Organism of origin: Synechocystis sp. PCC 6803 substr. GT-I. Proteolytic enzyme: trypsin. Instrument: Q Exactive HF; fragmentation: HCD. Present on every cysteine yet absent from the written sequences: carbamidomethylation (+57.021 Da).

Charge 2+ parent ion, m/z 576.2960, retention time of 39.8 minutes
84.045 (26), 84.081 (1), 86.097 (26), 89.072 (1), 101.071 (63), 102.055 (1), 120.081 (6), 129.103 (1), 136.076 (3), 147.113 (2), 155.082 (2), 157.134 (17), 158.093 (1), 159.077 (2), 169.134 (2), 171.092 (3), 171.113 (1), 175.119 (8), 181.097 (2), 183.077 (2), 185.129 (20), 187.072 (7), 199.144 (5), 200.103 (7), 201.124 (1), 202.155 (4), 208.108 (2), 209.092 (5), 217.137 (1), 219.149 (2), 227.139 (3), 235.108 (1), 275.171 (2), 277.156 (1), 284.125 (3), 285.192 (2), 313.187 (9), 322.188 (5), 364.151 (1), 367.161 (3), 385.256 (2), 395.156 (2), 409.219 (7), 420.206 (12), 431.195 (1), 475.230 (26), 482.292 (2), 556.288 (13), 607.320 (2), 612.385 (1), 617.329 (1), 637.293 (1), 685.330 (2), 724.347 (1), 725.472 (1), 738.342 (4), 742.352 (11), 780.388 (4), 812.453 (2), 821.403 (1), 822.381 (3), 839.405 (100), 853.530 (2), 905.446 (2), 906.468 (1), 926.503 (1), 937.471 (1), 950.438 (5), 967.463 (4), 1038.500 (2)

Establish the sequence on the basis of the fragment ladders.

Neutral precursor mass: 1150.577 Da, from m/z 576.2960 at charge 2+.

With water plus a proton (19.018) as the starting point, the y ladder from the C-terminus reads:
y1 175.119: +156.101 = R
y2 322.188: +147.069 = F
y3 409.219: +87.031 = S
y4 556.288: +147.069 = F
y5 685.330: +129.042 = E
y6 742.352: +57.022 = G
y7 839.405: +97.053 = P
y8 967.463: +128.058 = Q
y9 1038.500: +71.037 = A
Difference between MH+ and the last y ion: 113.08 = L/I

Reading the b ions from the N-terminus, with a proton (1.007) as the start:
b2 185.129: +184.122 = a gap, perhaps A + L/I
b3 313.187: +128.058 = Q

The match is LAQPGEFSFR (calculated mass 1150.577 Da). The mass differences alone cannot distinguish L from I.

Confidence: secure
Fragment assignments: y1 175.119, y2 322.188, y3 409.219, y4 556.288, y5 685.330, y6 742.352, y7 839.405, y7++ 420.206, y8 967.463, y9 1038.500, b2 185.129, b3 313.187, y1-NH3 158.093, y6-H2O 724.347, y7-NH3 822.381, y8-NH3 950.438, y8-H2O++ 475.230, a2 157.134, a3 285.192, internal-PG 155.082, internal-GE-CO 159.077, internal-GE 187.072, internal-AQ 200.103, internal-FS 235.108, internal-PGE 284.125, internal-EFS 364.151, internal-PGEF 431.195, Imm-E-H2O 84.045, Imm-L/I 86.097, Imm-Q 101.071, Imm-E 102.055, Imm-F 120.081